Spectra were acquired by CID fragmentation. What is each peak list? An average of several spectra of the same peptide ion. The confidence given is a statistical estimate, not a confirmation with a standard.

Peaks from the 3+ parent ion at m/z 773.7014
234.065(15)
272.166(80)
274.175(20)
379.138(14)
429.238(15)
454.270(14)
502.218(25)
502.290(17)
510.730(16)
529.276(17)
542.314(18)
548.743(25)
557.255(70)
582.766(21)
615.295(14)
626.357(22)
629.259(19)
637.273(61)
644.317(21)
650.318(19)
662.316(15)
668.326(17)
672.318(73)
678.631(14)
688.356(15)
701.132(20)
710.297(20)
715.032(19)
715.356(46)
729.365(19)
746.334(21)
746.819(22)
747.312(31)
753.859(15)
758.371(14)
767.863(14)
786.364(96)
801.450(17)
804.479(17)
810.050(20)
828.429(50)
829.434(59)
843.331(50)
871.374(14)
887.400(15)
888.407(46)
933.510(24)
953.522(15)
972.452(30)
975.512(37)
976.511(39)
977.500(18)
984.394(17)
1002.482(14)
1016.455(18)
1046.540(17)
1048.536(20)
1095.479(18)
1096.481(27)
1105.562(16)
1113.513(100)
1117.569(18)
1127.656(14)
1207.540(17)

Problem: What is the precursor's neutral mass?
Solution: Take the m/z, subtract 1.00728, multiply what remains by 3, and you get 2318.082 Da.

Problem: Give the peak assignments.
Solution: y2 +PR 272.166, y4 +DD 502.218, y5 +L 615.295, y6 +G 672.318, y7 +N 786.364, y8 +T 887.400, y9 +E 1016.455, y10 +P 1113.513, y10^2+ 557.255, y11^2+ +C(cam) 637.273, y13^2+ +FA 746.334, b6 529.276, b7 +W 715.356, b8 +L 828.429, b9 +F 975.512, b10 +A 1046.540, y10-18 1095.479, y10-17 1096.481, y10-17^2+ 548.743, y17-17^2+ 972.452, internal-FAC(cam) 379.138, b9 13C 976.511, b9 13C2 977.500

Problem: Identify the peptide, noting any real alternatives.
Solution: AMGVGLWLFAC(cam)PETNGLDDPR
Confidence in the match: 99%
Not ruled out: -